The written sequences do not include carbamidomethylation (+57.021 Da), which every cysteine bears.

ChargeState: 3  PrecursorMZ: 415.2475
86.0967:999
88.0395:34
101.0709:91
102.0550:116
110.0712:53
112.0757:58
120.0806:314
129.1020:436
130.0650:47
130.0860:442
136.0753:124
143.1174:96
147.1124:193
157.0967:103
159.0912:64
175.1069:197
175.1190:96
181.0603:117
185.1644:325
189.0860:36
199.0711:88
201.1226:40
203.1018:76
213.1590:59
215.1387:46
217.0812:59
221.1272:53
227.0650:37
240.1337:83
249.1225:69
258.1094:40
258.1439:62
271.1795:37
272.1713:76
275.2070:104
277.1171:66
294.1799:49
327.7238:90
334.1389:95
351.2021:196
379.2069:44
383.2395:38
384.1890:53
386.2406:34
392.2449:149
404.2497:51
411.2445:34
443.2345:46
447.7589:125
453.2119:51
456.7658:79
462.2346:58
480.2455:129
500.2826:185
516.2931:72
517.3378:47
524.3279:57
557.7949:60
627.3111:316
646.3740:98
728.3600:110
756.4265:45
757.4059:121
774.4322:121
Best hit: LVSGIQELEKK - secure
Modifications: none
Formula: C55H98N14O18
Matched intensity: 47%
Backbone bonds with an ion: 7 of 10
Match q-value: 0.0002
Annotated peaks: 86.10 = imm L/I; 101.07 = imm Q; 102.06 = imm E; 129.10 = y1-H2O; 130.09 = y1-NH3; 147.11 = y1; 185.16 = a2; 213.16 = b2; 240.13 = internal SGI-H2O; 258.14 = internal SGI; 275.21 = y2; 379.21 = y6-NH3 2+; 386.24 = y3-H2O; 404.25 = y3; 516.29 = y9 2+; 517.34 = y4; 646.37 = y5; 756.43 = y6-H2O; 757.41 = y6-NH3; 774.43 = y6

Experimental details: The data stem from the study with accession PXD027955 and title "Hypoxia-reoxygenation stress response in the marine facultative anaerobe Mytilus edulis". The sample derives from Mytilus edulis. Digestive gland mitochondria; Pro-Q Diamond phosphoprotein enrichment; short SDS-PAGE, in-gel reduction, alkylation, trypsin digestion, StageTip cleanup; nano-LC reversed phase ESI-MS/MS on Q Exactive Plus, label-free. Conditions of this sample: material: digestive gland mitochondria; extract: phosphoprotein enrichment; treatment: hypoxia-reoxygenation (10 min anoxia, 15 min reoxygenation). The peptides come from proteins digested with trypsin.